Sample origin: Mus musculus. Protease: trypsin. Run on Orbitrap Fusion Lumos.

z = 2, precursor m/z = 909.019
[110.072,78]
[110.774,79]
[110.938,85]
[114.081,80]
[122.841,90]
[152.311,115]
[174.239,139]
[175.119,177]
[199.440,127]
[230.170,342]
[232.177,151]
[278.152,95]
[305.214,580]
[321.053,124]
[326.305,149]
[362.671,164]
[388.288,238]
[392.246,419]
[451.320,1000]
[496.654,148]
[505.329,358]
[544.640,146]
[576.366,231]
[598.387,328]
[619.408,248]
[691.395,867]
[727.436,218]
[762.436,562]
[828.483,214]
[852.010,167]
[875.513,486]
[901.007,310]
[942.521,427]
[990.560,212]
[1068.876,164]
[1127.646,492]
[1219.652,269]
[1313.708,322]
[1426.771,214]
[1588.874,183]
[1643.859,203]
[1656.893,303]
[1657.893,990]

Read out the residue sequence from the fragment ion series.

Given a precursor m/z of 909.019 and a charge of 2+, the neutral mass equals 1816.023 Da.

Beginning at water plus a proton (19.018), read the y ions from the C-terminus:
y1 451.320: +432.302 = K(+304.21)
y2 598.387: +147.067 = F
y3 727.436: +129.049 = E
y4 828.483: +101.047 = T
y5 942.521: +114.038 = N
Taking the last y ion from MH+ leaves 874.51 = a gap (residues unknown)

b ladder as read from the N-terminus, with a proton (1.007) as the base:
b1 392.246: +391.239 = S with the terminal +304.21
b2 505.329: +113.083 = L/I
b3 576.366: +71.037 = A
b4 691.395: +115.029 = D
b5 762.436: +71.041 = A
b6 875.513: +113.077 = L/I
b ion 1219.652: +344.139 = a gap (residues unknown)
How far from the last b ion to MH+ minus water? 579.37 = a gap (could be F + K(+304.21), in either order)

Matched peptide: (tmtpro)-SLADAINTEFK(tmtpro). Calculated mass: 1816.023 Da. Telling L from I takes more than these masses.

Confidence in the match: 99%
Fragment assignments: 451.32 is y(1) | 691.40 is b(4) | 305.21 is tag ion | 762.44 is b(5) | 875.51 is b(6) | 942.52 is y(5) | 392.25 is b(1) | 505.33 is b(2) | 598.39 is y(2) | 1219.65 is b(9) | 576.37 is b(3) | 727.44 is y(3) | 828.48 is y(4)